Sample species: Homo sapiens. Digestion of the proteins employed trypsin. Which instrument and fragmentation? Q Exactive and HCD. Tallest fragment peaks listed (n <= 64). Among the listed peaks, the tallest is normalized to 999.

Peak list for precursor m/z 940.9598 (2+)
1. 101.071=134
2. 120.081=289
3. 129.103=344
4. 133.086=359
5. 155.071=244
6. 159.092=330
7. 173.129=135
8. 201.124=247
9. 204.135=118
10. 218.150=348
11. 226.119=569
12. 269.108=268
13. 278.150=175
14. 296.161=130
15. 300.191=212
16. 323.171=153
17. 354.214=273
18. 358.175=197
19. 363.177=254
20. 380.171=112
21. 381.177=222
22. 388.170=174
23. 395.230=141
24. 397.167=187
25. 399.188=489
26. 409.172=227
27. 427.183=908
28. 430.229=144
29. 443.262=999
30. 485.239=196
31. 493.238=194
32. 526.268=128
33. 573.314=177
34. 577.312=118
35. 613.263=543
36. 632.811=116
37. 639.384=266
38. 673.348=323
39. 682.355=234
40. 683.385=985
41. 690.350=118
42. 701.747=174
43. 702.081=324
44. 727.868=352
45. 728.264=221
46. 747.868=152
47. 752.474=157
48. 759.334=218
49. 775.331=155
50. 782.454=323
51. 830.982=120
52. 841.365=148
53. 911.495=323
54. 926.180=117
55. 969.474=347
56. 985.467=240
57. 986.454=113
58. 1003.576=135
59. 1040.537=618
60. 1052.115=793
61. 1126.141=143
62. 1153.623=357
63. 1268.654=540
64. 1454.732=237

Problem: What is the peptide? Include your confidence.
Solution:
- [Gln->pyro-Glu]-QDTVWDIEEVPRPEGK | almost certain, 99%

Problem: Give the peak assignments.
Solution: 101.071 imm(Q), 129.103 y1-H2O, 159.092 imm(W), 204.135 y2, 399.188 a4, 409.172 b4-H2O, 427.183 b4, 430.229 y4, 577.312 y10²⁺, 613.263 b5, 683.385 y6, 727.868 y12²⁺, 782.454 y7, 911.495 y8, 1040.537 y9, 1153.623 y10, 1268.654 y11, 1454.732 y12

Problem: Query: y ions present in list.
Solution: y2, y4, y6, y7, y8, y9, y10, y11 and y12.

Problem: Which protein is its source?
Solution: Trinucleotide repeat-containing gene 6B protein (TNRC6B, Q9UPQ9), residues 630 to 645.